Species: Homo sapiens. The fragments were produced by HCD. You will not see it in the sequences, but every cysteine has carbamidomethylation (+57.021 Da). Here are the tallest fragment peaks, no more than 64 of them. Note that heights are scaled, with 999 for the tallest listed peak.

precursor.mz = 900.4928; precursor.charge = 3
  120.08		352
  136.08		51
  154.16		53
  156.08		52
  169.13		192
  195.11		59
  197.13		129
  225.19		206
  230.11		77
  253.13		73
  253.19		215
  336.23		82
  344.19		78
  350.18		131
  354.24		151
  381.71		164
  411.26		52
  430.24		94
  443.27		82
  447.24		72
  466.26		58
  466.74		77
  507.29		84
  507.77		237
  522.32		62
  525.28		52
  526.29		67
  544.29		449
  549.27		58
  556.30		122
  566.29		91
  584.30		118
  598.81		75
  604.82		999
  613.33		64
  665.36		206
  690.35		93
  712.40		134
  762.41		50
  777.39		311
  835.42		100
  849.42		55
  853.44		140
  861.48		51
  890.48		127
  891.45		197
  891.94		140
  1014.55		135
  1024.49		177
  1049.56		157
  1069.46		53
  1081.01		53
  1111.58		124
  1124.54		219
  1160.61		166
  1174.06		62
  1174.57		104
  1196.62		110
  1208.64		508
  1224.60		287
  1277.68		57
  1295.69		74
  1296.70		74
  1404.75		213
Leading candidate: TQGPSLPATPVFVPVPPPPLYPPPPH
ID confidence: 99%
Runners-up: none
Theoretical neutral mass: 2698.4523 Da
Error: +1.6 ppm
Backbone bonds with an ion: 14 of 25
Protein match: E3 ubiquitin-protein ligase RBBP6 (RBBP6, Q7Z6E9)
Organism: Homo sapiens
Fragment matches:
604.82	y11++
1208.64	y11
544.29	y5
120.08	immonium F
507.77	y9++
1404.75	y13
665.36	PPPPLY internal
169.13	PV-CO internal
1049.56	b11
853.44	b9
1014.55	y9
350.18	y3
197.13	PV internal
1111.58	y10
556.30	y10++
584.30	b6
1196.62	b12
835.42	b9-H2O
566.29	b6-H2O
443.27	PVFV internal
344.19	PVF internal
230.11	b2
1296.70	b13 isotope
1295.69	b13
253.13	y2
447.24	y4
613.33	PATPVF internal
195.11	PP internal
466.26	PSLPA internal
1277.68	b13-H2O
156.08	y1
136.08	immonium Y